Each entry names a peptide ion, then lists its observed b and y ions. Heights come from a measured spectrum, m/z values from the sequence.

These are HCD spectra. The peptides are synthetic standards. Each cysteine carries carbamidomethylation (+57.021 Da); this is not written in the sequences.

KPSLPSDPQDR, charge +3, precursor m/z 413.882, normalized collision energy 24
157.097/6 b3²⁺, 175.119/56 y1, 209.606/4 y3²⁺, 226.155/66 b2, 258.132/962 y4²⁺
262.166/49 b5²⁺, 290.146/79 y2, 305.682/18 b6²⁺, 313.187/19 b3, 315.646/50 y5²⁺
359.162/4 y6²⁺, 363.195/19 b7²⁺, 407.688/58 y7²⁺, 418.204/208 y3, 426.271/598 b4
515.257/999 y4, 523.324/7 b5, 533.264/3 b10²⁺, 610.356/97 b6, 630.284/78 y5
717.316/53 y6, 725.383/332 b7, 814.369/9 y7, 822.436/4 b8

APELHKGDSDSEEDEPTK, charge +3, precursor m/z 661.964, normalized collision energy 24
147.113/197 y1, 169.097/343 b2, 298.140/314 b3, 345.213/344 y3, 411.224/170 b4
424.717/341 b8²⁺, 474.256/378 y4, 525.746/700 b10²⁺, 569.262/267 b11²⁺, 589.283/268 y5
633.784/442 b12²⁺, 698.305/257 b13²⁺, 718.325/393 y6, 718.805/159 y13²⁺, 755.818/524 b14²⁺
787.334/669 y14²⁺, 820.340/359 b15²⁺, 843.876/566 y15²⁺, 847.368/220 y7, 908.398/999 y16²⁺
919.390/242 b17²⁺, 934.400/365 y8, 956.924/302 y17²⁺, 1308.507/130 y12

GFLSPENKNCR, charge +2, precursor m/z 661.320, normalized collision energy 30
175.119/26 y1, 205.097/259 b2, 318.181/248 b3, 335.150/19 y2, 346.169/16 y5²⁺
405.213/133 b4, 410.690/26 y6²⁺, 449.193/67 y3, 459.217/648 y7²⁺, 502.266/3 b5
502.733/525 y8²⁺, 559.275/206 y9²⁺, 577.287/56 y4, 631.309/11 b6, 632.809/46 y10²⁺
691.330/133 y5, 820.373/80 y6, 917.426/999 y7, 1004.458/468 y8, 1117.542/99 y9
1147.520/3 b10

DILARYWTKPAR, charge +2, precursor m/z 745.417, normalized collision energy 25
175.119/155 y1, 229.118/25 b2, 342.202/20 b3, 343.209/58 y3, 471.304/21 y4
569.341/49 b5, 622.843/34 b10²⁺, 631.362/43 y10²⁺, 687.904/999 y11²⁺, 758.431/20 y6
918.483/18 b7, 921.494/84 y7, 1019.531/22 b8, 1147.626/74 b9, 1148.632/25 y9
1315.716/77 b11

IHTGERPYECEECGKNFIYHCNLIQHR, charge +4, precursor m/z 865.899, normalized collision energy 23
175.119/196 y1, 251.150/919 b2, 352.198/174 b3, 539.272/181 y8²⁺, 553.320/101 y4
620.804/105 y9²⁺, 697.000/119 y16³⁺, 751.322/105 b12²⁺, 780.448/106 y6, 793.358/143 y18³⁺
807.902/80 y12²⁺, 841.039/81 b20³⁺, 894.383/97 b21³⁺, 900.460/164 y14²⁺, 940.478/213 y7
1007.786/72 b24³⁺, 1037.132/112 y24³⁺, 1070.815/999 y25³⁺, 1096.159/78 b26³⁺, 1240.600/96 y9

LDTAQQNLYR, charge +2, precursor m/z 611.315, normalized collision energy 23
175.119/319 y1, 229.118/620 b2, 330.166/451 b3, 338.182/543 y2, 401.203/210 b4
411.217/250 y6²⁺, 446.735/80 y7²⁺, 451.266/194 y3, 497.259/999 y8²⁺, 529.262/198 b5
554.773/106 y9²⁺, 565.309/490 y4, 657.320/128 b6, 693.368/815 y5, 771.363/72 b7
821.426/871 y6, 884.447/95 b8, 892.464/399 y7, 993.511/388 y8, 1047.510/41 b9
1108.538/160 y9

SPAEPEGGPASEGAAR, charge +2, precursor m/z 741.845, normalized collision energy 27
175.119/19 y1, 185.092/139 b2, 246.156/15 y2, 256.129/313 b3, 317.193/4 y3
374.215/57 y4, 379.693/14 y8²⁺, 385.172/721 b4, 408.204/2 y9²⁺, 436.715/3 y10²⁺
482.225/17 b5, 501.236/7 y11²⁺, 503.257/24 y5, 549.762/570 y12²⁺, 590.289/44 y6
611.267/32 b6, 614.284/43 y13²⁺, 649.802/11 y14²⁺, 661.326/8 y7, 668.289/17 b7
698.329/82 y15²⁺, 725.310/26 b8, 758.379/103 y8, 815.401/63 y9, 872.422/146 y10
893.400/7 b10, 980.432/3 b11, 1001.465/57 y11, 1098.517/999 y12, 1109.475/6 b12
1227.560/52 y13, 1237.533/2 b14, 1298.597/50 y14, 1308.570/4 b15

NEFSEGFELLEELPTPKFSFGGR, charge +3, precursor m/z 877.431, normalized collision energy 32
175.119/179 y1, 244.093/604 b2, 391.161/317 b3, 448.243/189 y8²⁺, 523.262/81 y5
547.293/131 y10²⁺, 668.356/77 y12²⁺, 670.331/82 y6, 732.878/150 y13²⁺, 789.420/151 y14²⁺
845.962/162 y15²⁺, 895.478/176 y8, 910.483/164 y16²⁺, 984.017/69 y17²⁺, 1012.528/266 y18²⁺
1093.579/999 y10, 1120.565/205 y20²⁺, 1194.099/186 y21²⁺, 1206.663/93 y11, 1335.706/89 y12
1464.748/114 y13